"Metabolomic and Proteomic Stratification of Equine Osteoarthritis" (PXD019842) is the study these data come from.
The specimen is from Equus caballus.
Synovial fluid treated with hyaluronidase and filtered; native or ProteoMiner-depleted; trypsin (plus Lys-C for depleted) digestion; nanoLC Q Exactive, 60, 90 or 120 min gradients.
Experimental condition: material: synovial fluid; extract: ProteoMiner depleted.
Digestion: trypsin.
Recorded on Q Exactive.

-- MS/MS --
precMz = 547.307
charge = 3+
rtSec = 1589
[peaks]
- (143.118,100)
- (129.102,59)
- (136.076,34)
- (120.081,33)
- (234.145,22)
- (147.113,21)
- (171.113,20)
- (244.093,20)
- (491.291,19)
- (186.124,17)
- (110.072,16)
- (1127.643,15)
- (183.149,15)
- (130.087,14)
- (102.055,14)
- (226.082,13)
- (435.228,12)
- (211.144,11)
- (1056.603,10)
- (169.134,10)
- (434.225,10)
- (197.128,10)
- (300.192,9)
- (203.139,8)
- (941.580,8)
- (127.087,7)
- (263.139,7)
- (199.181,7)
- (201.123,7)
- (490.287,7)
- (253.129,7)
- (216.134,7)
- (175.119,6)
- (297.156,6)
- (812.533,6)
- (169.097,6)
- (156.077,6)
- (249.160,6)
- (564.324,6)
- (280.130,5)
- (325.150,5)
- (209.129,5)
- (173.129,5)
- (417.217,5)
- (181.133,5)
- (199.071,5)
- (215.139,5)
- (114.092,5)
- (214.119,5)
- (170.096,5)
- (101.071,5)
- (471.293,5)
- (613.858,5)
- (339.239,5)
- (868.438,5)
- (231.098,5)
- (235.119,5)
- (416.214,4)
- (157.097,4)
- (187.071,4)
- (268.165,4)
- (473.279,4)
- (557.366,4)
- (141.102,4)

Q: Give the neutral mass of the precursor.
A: Neutral mass = 3 × (m/z − 1.00728) = 1638.899 Da.

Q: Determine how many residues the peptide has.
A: Residues: 15.

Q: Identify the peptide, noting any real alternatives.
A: GIENVADEVRPLISK (prob. 99%)

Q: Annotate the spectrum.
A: immonium E 102.055; y1-H2O 129.102; y1-NH3 130.087; a2 143.118; y1 147.113; b2 171.113; y2-H2O 216.134; y2 234.145; y8++ 471.293; y5 557.366; y10++ 564.324; y11++ 613.858; y7 812.533; y8 941.580; y9 1056.603; y10 1127.643

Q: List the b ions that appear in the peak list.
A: b2.